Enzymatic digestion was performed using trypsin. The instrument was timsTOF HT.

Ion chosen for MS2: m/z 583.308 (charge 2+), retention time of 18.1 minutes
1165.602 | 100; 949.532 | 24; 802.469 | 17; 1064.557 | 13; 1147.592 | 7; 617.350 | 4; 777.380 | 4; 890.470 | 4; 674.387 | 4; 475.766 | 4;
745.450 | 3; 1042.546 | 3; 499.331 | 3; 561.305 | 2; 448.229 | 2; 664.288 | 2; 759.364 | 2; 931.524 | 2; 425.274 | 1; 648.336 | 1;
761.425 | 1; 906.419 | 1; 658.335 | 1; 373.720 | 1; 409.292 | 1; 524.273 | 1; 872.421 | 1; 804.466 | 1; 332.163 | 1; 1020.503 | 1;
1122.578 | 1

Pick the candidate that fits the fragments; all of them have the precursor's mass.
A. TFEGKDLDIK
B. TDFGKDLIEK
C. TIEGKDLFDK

It's B: TDFGKDLIEK.

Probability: 99%
Annotation: 524.273 is y9-NH3²⁺, 617.350 is y5, 664.288 is b6, 745.450 is y6, 759.364 is b7-H2O, 777.380 is b7, 802.469 is y7, 890.470 is b8, 931.524 is y8-H2O, 949.532 is y8, 1064.557 is y9